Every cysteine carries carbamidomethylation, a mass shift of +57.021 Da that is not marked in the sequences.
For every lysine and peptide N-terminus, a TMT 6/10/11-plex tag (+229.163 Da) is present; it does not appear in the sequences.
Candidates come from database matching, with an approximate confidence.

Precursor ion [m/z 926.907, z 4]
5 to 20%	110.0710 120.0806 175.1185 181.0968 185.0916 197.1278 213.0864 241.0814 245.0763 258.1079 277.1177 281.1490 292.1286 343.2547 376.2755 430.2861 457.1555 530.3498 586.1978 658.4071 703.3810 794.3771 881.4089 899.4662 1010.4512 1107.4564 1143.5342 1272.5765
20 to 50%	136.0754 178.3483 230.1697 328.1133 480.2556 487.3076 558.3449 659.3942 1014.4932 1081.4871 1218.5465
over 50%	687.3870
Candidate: LSGAEPDDEEYQEFEEM(ox)LEHAESAQDFASR [99%]
Formula: C154[13C]4H231N38[15N]O62S; Intensity explained: 87%; Bond coverage: 16 of 29; Residues the ladder does not order: P6-D7, Y11-E19, A24-D26, F27-S29
Ion assignments: 175.1185 is y1, 480.2556 is y4, 794.3771 is y7, 881.4089 is y8, 1010.4512 is y9, 1081.4871 is y10, 1218.5465 is y11, 343.2547 is b1, 430.2861 is b2, 487.3076 is b3, 558.3449 is b4, 687.3870 is b5, 899.4662 is b7, 1014.4932 is b8, 1143.5342 is b9, 1272.5765 is b10, 530.3498 is a4, 659.3942 is a5, 185.0916 is PD-CO internal, 213.0864 is PD internal, 245.0763 is DE internal, 258.1079 is QE internal, 277.1177 is EF internal, 292.1286 is YQ internal, 328.1133 is PDD internal, 457.1555 is EPDD internal, 586.1978 is PDDEE internal, 110.0710 is imm H, 120.0806 is imm F, 136.0754 is imm Y, 230.1697 is intact tag

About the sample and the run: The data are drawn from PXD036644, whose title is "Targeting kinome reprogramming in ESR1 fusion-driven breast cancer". The study's record names Homo sapiens and Mus musculus. Conditions of this sample: material: patient-derived xenograft tumor; clinical group: ER-positive breast cancer; fraction: 04. Digestion protease: trypsin. Data were collected with HCD fragmentation on LTQ Orbitrap.